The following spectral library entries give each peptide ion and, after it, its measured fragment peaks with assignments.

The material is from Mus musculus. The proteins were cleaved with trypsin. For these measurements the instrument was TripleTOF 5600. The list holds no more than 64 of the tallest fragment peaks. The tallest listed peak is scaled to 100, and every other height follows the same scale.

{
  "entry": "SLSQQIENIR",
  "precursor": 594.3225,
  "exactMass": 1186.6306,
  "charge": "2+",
  "Mz": [158.091, 173.125, 173.135, 175.121, 201.120, 216.098, 239.119, 240.099, 272.146, 273.121, 311.173, 339.176, 344.154, 355.071, 356.076, 398.196, 402.250, 416.207, 467.219, 531.269, 531.291, 531.325, 544.276, 577.354, 585.312, 585.817, 637.318, 639.329, 644.361, 644.383, 644.417, 754.437, 755.402, 755.427, 765.377, 766.376, 772.438, 797.359, 803.445, 876.413, 882.483, 883.451, 888.464, 900.490, 904.461, 969.530, 970.503, 979.411, 985.415, 987.499, 987.523, 987.533, 987.553, 1187.631],
  "RelativeIntensity": [8, 23, 18, 18, 16, 17, 10, 10, 8, 8, 8, 8, 10, 9, 13, 10, 10, 9, 9, 12, 41, 14, 19, 16, 11, 16, 14, 9, 44, 31, 9, 9, 12, 12, 6, 8, 71, 7, 7, 6, 10, 14, 6, 20, 6, 4, 12, 5, 4, 16, 36, 29, 31, 100],
  "label": ["y1-17", "a2", "", "y1", "b2", "SQ internal", "", "", "", "", "", "", "", "", "", "b4-18", "y3", "b4", "", "", "y4", "", "b5", "", "p-18^2", "p-17^2", "", "", "", "y5", "", "y6-18", "y6-17", "", "", "", "y6", "", "", "", "y7-18", "y7-17", "", "y7", "", "y8-18", "y8-17", "", "", "", "y8", "", "", ""]
}
Conf.: 99%

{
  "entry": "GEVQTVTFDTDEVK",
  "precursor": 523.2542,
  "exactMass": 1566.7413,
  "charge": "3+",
  "Mz": [120.082, 129.101, 141.064, 147.116, 159.075, 173.127, 187.072, 212.104, 221.135, 228.131, 239.092, 245.077, 246.177, 263.100, 270.112, 276.135, 286.143, 303.167, 311.179, 332.109, 346.124, 357.207, 364.150, 375.232, 412.224, 414.211, 461.152, 490.252, 497.226, 515.255, 591.291, 596.301, 614.313, 688.313, 689.298, 697.347, 706.335, 707.309, 715.363, 732.431, 745.269, 745.341, 763.334, 826.429, 835.386, 842.404, 842.508, 853.367, 853.399, 919.418, 933.368, 936.415, 937.441, 939.485, 954.429, 954.496, 1053.532, 1125.472, 1455.757],
  "RelativeIntensity": [50, 27, 27, 24, 27, 20, 31, 23, 43, 19, 35, 31, 38, 28, 17, 20, 24, 15, 19, 31, 16, 23, 19, 23, 27, 15, 19, 15, 19, 31, 79, 23, 32, 27, 16, 15, 74, 31, 8, 8, 8, 13, 8, 8, 17, 13, 8, 27, 71, 9, 8, 15, 12, 8, 100, 12, 9, 15, 8],
  "label": ["immonium F", "y1-18", "", "", "a2", "", "b2", "", "", "", "", "DE internal", "y2", "", "", "", "b3", "", "", "DTD internal", "TDE internal", "y3-18", "TFD internal", "", "", "", "DTDE internal", "y4", "b5-18", "b5", "y5", "b6-18", "b6", "y6-18", "y6-17", "b7-18", "y6", "", "b7", "", "", "", "", "", "y7-18", "", "", "", "y7", "", "", "y8-18", "", "", "y8", "", "", "", ""]
}
Conf.: 99%